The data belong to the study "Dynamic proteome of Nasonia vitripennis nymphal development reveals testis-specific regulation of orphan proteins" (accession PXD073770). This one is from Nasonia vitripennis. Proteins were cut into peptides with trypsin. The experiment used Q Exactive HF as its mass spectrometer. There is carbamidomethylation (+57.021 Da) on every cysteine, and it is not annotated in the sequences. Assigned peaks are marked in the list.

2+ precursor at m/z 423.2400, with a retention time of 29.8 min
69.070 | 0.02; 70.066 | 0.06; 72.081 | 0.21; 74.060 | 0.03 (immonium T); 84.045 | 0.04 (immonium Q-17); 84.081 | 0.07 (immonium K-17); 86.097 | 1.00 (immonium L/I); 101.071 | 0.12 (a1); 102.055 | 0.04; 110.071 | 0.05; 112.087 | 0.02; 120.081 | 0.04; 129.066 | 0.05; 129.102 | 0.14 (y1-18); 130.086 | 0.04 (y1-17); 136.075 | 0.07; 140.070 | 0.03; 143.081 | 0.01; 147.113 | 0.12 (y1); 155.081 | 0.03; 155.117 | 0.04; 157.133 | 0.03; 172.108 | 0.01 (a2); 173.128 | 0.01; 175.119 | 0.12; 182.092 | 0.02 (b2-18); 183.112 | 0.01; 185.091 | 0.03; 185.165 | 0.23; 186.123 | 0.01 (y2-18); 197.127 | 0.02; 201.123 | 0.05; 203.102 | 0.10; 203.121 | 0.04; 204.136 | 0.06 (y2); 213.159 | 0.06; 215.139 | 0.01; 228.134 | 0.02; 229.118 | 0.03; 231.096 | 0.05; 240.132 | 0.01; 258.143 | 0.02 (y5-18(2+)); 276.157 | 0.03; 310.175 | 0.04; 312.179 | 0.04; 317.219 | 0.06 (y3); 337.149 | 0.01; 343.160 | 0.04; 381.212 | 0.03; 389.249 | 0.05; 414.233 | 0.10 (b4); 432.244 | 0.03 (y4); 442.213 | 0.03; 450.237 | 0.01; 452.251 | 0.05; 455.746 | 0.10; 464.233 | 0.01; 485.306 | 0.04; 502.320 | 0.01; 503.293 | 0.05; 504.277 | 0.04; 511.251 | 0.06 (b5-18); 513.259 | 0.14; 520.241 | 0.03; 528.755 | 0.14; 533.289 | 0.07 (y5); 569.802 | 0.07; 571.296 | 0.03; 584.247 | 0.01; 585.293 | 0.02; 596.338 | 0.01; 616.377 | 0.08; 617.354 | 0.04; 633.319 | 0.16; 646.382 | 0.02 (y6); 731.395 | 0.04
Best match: QAITDLGK (99%)
Theoretical neutral mass: 844.4654 Da
Mass error: +0.0 ppm
Matched intensity: 41%
Source protein: Twinfilin (100123226, A0A7M7GCZ9)
Position in protein: 189-196
Species: Nasonia vitripennis
Residues whose order the peaks leave open: Q1-A2